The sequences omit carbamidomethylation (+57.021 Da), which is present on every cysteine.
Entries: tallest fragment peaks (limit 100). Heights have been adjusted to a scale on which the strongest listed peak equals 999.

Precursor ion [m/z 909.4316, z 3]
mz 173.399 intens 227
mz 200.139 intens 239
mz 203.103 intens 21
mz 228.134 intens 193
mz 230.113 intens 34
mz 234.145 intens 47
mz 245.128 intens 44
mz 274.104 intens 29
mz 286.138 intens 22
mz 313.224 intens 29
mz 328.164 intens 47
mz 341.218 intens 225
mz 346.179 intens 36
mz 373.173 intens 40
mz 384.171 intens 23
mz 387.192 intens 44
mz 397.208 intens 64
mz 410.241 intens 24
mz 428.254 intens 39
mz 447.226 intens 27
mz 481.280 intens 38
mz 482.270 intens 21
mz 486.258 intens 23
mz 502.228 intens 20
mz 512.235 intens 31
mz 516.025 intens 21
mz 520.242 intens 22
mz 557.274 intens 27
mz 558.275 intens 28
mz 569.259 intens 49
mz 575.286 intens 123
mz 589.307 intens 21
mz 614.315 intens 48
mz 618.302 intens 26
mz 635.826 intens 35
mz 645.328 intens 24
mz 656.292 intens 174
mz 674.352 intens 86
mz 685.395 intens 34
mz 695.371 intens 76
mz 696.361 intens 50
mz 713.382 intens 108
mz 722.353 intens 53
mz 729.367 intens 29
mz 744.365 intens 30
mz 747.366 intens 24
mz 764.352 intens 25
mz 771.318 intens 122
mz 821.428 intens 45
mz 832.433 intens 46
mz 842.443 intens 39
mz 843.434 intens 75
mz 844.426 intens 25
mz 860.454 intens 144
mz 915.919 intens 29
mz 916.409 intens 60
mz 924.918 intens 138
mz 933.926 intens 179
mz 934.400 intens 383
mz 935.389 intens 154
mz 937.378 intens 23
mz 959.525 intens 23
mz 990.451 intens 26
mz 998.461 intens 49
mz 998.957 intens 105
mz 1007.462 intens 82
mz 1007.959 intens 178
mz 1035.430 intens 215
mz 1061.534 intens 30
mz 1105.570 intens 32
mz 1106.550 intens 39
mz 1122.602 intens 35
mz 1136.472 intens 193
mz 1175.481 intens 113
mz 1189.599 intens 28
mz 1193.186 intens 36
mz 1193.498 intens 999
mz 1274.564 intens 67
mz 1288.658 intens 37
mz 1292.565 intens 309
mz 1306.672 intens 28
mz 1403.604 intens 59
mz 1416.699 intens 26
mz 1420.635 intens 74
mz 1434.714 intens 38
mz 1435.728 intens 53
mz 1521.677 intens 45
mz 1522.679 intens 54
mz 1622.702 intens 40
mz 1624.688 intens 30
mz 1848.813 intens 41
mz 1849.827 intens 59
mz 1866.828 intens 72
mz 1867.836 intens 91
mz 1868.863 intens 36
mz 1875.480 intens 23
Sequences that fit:
1. NLLSADVFPFTTQVGTTYDSGDYSK (99%)
Modifications: none | Formula: C122H180N28O43 | Share of listed intensity explained: 75% | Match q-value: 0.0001 | Protein: Carbon monoxide dehydrogenase large chain (cutL4, A0A0D8FQ56) | Species: Ferrimicrobium acidiphilum | Precursor neutral mass: 2725.273 Da | Stretches of unproven order: N1-L2, A5-D6, P9-F10, T17-Y18, S24-K25
Interpreted peaks: 234.145 = y_2 | 397.208 = y_3 | 512.235 = y_4 | 569.259 = y_5 | 656.292 = y_6 | 771.318 = y_7 | 1035.430 = y_9 | 1136.472 = y_10 | 1193.498 = y_11 | 1292.565 = y_12 | 1420.635 = y_13 | 1521.677 = y_14 | 1622.702 = y_15 | 1866.828 = y_17 | 933.926 = y_17(2+) | 1007.462 = y_18(2+) | 228.134 = b_2 | 341.218 = b_3 | 428.254 = b_4 | 614.315 = b_6 | 713.382 = b_7 | 860.454 = b_8 | 1306.672 = b_12 | 1434.714 = b_13 | 1175.481 = y_11-H2O | 1274.564 = y_12-H2O | 1403.604 = y_13-NH3 | 1848.813 = y_17-H2O | 1849.827 = y_17-NH3 | 924.918 = y_17-H2O(2+) | 998.461 = y_18-H2O(2+) | 998.957 = y_18-NH3(2+) | 410.241 = b_4-H2O | 481.280 = b_5-H2O | 695.371 = b_7-H2O | 696.361 = b_7-NH3 | 842.443 = b_8-H2O | 843.434 = b_8-NH3 | 1288.658 = b_12-H2O | 1416.699 = b_13-H2O | 200.139 = a_2 | 313.224 = a_3 | 203.103 = int TT | 230.113 = int TQ | 245.128 = int FP | 274.104 = int SAD | 286.138 = int ADV | 328.164 = int PFT-H2O | 346.179 = int PFT | 373.173 = int SADV | 447.226 = int PFTT | 575.286 = int PFTTQ | 674.352 = int PFTTQV | 1007.959 = y_18(2+) M+1 | 1435.728 = b_13 M+1 | 1522.679 = y_14 M+1 | 1867.836 = y_17 M+1

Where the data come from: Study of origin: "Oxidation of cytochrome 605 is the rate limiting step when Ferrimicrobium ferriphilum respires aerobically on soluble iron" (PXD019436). Taxon: Ferrimicrobium acidiphilum DSM 19497. Sample conditions: run type: fraction series; strain: DSM 19497; material: cells; fraction: basic reverse phase fraction 02. Cleaved with trypsin. Measured on Orbitrap Fusion (HCD).